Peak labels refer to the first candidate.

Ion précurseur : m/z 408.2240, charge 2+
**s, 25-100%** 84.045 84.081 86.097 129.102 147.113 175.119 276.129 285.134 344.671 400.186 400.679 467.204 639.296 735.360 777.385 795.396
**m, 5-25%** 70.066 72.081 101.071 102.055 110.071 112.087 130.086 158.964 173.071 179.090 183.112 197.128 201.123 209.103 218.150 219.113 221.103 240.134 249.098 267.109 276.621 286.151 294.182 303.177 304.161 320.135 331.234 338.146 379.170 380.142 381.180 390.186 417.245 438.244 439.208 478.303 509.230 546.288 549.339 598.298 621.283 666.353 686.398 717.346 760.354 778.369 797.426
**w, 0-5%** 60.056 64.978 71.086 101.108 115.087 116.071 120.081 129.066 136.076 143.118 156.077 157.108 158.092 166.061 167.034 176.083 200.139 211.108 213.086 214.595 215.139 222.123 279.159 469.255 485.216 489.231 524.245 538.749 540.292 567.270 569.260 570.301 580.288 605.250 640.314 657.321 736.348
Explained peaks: 84.045 -> imm E-H2O, 84.081 -> imm K-NH3, 86.097 -> imm L/I, 101.108 -> imm K, 102.055 -> a1, 110.071 -> imm H, 120.081 -> imm F, 129.102 -> y1-H2O, 130.086 -> y1-NH3, 147.113 -> y1, 200.139 -> y2-H2O, 201.123 -> y2-NH3, 218.150 -> y2, 249.098 -> b2-H2O, 267.109 -> b2, 320.135 -> b3-H2O, 331.234 -> y3, 338.146 -> b3, 467.204 -> b4-H2O, 469.255 -> HAFL internal, 478.303 -> y4, 485.216 -> b4, 549.339 -> y5, 570.301 -> a5, 580.288 -> b5-H2O, 598.298 -> b5, 686.398 -> y6
Proposed peptide: EHAFLAK - confident
Mods: none | Calculated monoisotopic mass: 814.4337 Da | Error: -0.4 ppm | Explained intensity: 32% | Bond coverage: 6 of 6 | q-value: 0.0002 | From protein: Elongation factor 1-alpha (ef1a, A0A060HQ54) | Protein positions: 137-143 | Organism: Nitrososphaera viennensis | Order taken from the database: none

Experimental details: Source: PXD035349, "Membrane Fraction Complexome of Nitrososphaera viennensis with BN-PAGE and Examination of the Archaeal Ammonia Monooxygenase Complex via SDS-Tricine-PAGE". The material is from Nitrososphaera viennensis EN76. Experimental condition: strain: EN76; material: membrane fraction; medium: freshwater medium with ammonium chloride and pyruvate; setting: continuous bioreactor culture; extract: n-dodecyl-beta-D-maltoside solubilised membrane proteins, gel bands. enzyme=trypsin. The instrument was Q Exactive HF. The software merged each recognised isotope cluster into one peak at charge 1.